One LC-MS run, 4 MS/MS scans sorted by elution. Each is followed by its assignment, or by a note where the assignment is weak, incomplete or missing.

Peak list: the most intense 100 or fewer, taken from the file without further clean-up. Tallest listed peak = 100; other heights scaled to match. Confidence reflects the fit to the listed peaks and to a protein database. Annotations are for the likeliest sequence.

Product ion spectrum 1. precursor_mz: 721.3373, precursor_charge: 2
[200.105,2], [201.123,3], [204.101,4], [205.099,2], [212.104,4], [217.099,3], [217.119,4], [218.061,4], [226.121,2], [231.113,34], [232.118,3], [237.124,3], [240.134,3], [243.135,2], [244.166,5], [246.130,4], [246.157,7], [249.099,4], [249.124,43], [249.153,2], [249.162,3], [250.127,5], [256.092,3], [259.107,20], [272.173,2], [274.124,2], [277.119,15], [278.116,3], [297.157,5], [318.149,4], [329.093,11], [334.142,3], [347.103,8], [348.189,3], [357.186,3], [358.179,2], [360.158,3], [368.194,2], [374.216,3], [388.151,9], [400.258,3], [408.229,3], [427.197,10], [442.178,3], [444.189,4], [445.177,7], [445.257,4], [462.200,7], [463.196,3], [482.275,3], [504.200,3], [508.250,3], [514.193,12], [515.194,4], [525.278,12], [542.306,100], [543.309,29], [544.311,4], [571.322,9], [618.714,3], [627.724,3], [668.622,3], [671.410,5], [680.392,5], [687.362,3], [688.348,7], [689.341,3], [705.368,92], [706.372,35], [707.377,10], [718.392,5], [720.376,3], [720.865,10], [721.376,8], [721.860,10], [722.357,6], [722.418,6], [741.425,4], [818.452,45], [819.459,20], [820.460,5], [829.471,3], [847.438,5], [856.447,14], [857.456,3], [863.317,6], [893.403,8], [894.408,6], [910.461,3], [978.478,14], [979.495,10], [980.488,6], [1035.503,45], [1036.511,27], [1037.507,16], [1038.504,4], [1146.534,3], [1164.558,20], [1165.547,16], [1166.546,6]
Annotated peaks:
542.306: y5
705.368: y6
1035.503: y9
818.452: y7
249.124: a2
706.372: y6 13C
543.309: y5 13C
1036.511: y9 13C
1164.558: y10
819.459: y7 13C
259.107: b2-H2O
1037.507: y9 13C2
277.119: b2
978.478: y8
525.278: y5-NH3
329.093: int EGC[Carbamidomethyl]-H2O
707.377: y6 13C2
388.151: b3-H2O
347.103: int EGC[Carbamidomethyl]
445.177: b4-H2O
688.348: y6-NH3
246.157: y2
250.127: a2 13C
297.157: int PAQ
820.460: y7 13C2
544.311: y5 13C2
445.257: y4
218.061: int GC[Carbamidomethyl]
246.130: int C[Carbamidomethyl]I-CO
1038.504: y9 13C3
374.216: y3
1146.534: y10-H2O
334.142: int FEG
357.186: y3-NH3
274.124: int C[Carbamidomethyl]I
368.194: int PAQA
200.105: int AQ
Putative peptide: EFEGC[Carbamidomethyl]IYPAQAR with an M+1 precursor [secure]
Elemental formula: C63H93N17O20S
Protein: Chitinase-like protein EN03 isoform X1 (LOC113519442, A0A6J1X3D8)

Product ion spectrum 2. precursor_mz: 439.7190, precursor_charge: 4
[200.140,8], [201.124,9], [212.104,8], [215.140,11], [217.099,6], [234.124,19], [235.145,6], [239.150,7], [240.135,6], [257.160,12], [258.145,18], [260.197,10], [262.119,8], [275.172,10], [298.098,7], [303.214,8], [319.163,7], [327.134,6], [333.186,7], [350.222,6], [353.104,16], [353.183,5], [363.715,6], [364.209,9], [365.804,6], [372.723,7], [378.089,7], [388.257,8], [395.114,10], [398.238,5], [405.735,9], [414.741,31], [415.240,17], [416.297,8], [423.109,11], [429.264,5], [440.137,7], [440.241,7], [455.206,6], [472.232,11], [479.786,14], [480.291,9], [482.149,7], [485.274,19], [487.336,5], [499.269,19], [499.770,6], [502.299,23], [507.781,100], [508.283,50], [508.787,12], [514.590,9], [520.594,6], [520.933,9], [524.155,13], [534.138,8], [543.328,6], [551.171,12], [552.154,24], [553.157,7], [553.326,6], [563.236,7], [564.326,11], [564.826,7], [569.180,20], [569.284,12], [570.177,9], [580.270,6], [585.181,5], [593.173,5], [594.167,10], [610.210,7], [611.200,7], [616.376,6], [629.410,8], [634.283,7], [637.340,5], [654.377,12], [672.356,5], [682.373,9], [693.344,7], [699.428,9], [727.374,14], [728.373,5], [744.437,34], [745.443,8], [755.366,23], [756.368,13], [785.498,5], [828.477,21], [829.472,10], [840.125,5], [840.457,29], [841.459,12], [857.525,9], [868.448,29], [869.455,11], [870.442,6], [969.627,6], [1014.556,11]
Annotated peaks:
507.781: y7^2
508.283: y7^2 13C
414.741: y6^2
828.477: y6
499.269: y7-NH3^2
415.240: y6^2 13C
508.787: y7^2 13C2
569.284: int WERP
564.326: y8^2
1014.556: y7
472.232: int WER
395.114: b3-NH3
260.197: y2
699.428: y5
405.735: y6-H2O^2
611.200: b5-NH3
440.241: int RPW
564.826: y8^2 13C
610.210: b5-H2O
482.149: b4-NH3
499.770: y7-NH3^2 13C
543.328: y4
553.326: int RPWL
350.222: y5^2
672.356: y10^2
Putative peptide: NC[Carbamidomethyl]HSEIWERPWLK with an M+1 precursor [secure]
Elemental formula: C79H115N23O21S
Protein: LOW QUALITY PROTEIN: uncharacterized protein LOC113519879 (LOC113519879, A0ABM3MZ11)

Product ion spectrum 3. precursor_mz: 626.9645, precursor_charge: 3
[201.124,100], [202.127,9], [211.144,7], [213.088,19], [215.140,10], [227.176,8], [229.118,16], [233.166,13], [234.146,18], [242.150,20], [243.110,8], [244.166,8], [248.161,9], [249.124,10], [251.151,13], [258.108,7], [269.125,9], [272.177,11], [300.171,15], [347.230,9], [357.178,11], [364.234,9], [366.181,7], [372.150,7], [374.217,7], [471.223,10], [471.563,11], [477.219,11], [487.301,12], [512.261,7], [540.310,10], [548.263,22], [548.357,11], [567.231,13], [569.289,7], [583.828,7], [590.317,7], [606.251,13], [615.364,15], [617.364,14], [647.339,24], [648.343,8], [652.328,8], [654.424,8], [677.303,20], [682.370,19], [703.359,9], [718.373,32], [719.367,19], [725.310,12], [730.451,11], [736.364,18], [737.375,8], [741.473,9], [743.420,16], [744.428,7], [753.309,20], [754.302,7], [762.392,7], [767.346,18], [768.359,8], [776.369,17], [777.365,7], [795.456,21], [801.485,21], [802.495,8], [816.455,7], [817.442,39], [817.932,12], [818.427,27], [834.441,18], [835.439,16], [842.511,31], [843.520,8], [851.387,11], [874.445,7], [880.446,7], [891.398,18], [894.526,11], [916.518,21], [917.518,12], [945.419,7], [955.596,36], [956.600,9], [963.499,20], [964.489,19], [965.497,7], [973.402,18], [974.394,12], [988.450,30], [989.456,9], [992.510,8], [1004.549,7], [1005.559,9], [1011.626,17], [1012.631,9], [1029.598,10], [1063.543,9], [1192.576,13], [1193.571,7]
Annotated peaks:
963.499: y8
753.309: b6
973.402: b8
743.420: y6
615.364: y5
567.231: b5
487.301: y4
744.428: y6 13C
374.217: y3
Putative peptide: RGEAMWYGYQQLQAR plus a sodium ion in place of a proton (+21.982 Da), site not determined [uncertain]

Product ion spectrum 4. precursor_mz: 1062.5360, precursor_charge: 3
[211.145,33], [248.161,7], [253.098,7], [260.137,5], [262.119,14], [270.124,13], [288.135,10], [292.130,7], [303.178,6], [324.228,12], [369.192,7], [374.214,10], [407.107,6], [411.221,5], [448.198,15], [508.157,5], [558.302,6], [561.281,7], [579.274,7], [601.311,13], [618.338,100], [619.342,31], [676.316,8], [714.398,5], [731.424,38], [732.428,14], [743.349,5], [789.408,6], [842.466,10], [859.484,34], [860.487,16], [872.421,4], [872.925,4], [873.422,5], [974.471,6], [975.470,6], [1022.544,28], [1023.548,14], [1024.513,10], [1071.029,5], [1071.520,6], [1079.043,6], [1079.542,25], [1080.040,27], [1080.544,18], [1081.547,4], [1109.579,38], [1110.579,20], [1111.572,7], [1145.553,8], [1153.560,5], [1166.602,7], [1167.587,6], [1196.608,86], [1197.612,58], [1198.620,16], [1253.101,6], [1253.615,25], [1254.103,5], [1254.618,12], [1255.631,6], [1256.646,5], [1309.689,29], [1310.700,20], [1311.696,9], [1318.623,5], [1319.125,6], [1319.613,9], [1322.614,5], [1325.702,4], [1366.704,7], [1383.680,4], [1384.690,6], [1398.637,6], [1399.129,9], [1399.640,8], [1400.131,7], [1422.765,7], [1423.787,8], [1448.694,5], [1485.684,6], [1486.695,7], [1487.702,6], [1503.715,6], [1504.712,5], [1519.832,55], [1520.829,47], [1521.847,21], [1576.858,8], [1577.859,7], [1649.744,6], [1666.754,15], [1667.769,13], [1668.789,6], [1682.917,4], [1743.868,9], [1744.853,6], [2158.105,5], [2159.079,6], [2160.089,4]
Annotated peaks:
618.338: y5
1196.608: y10
1197.612: y10 13C
1519.832: y13
1520.829: y13 13C
731.424: y6
1109.579: y9
859.484: y7
211.145: int PL
619.342: y5 13C
1309.689: y11
1022.544: y8
1253.615: b9
1110.579: y9 13C
1310.700: y11 13C
860.487: y7 13C
1198.620: y10 13C2
448.198: b3
1666.754: b12
262.119: b2
1023.548: y8 13C
732.428: y6 13C
1667.769: b12 13C
601.311: y5-NH3
1254.618: b9 13C
324.228: int PLL
374.214: y3
842.466: y7-NH3
1311.696: y11 13C2
676.316: b5
561.281: b4
1422.765: y12
1486.695: b11-NH3
292.130: int YQ
1487.702: b11-NH3 13C
1255.631: b9 13C2
1649.744: b12-NH3
1503.715: b11
303.178: y2
1485.684: b11-H2O
1504.712: b11 13C
743.349: b11-H2O^2
1322.614: b10-H2O
1256.646: b9 13C3
714.398: y6-NH3
1682.917: y14
Putative peptide: FNWLDK[Carbamidomethyl]YQTSYYPLLSSYQLPFAQR [uncertain]

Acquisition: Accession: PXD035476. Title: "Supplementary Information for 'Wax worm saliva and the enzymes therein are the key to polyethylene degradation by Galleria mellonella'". Taxonomy: Galleria mellonella. The digest was prepared with trypsin. Data were collected on Q Exactive HF.